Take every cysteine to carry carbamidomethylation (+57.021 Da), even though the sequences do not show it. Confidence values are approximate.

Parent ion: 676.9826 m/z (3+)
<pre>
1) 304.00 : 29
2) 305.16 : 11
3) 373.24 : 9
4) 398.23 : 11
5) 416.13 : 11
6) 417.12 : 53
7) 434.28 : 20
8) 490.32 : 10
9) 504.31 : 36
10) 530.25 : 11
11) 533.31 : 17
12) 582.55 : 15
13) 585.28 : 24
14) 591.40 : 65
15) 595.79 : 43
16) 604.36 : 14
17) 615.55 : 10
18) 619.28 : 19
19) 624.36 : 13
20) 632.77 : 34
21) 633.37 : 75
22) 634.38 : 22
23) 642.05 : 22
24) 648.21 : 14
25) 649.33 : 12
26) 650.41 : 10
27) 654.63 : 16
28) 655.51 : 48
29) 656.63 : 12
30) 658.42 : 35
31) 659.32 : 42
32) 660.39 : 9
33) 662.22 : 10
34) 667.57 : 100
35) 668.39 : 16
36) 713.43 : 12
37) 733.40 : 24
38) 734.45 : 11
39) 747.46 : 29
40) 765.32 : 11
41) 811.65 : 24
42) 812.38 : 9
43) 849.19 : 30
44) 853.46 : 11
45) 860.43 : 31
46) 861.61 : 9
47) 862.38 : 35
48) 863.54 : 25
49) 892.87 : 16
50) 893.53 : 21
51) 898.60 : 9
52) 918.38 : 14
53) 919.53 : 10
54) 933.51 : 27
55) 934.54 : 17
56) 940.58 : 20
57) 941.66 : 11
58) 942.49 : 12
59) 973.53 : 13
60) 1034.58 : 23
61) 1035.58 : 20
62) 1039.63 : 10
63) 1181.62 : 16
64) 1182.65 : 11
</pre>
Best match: DEYKNDYQLFQHDVSK (firm, 99%)
PTMs: none
Elemental formula: C90H129N23O31
Monoisotopic mass: 2027.9225 Da
Error: +1.7 ppm
Cleavages seen: 9 of 15
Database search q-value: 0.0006
Protein: Uncharacterized protein YxjG (yxjG, P42318)
Protein positions: 164-179
Protein's organism: Bacillus subtilis
Neutral mass: 2027.926 Da
Order not shown by the fragments: D1-E2, N5-D6, Y7-Q8, Q11-D13, S15-K16
Fragment ions: 585.28 -> y5+ or b9++ | 595.79 -> y14+++ | 632.77 -> y10++ | 713.43 -> y6+ | 747.46 -> y12++ | 765.32 -> b6+ | 811.65 -> y13++ | 849.19 -> b13++ | 860.43 -> y7+ | 861.61 -> y7+ M+1 | 892.87 -> y14++ | 898.60 -> b14++ | 973.53 -> y8+

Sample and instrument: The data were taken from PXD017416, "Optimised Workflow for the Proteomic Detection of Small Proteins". The sample was prepared from Bacillus subtilis subsp. subtilis str. 168. Peptides were generated by digestion with trypsin. The fragmentation method was CID. Fragment tolerance: 0.5 m/z.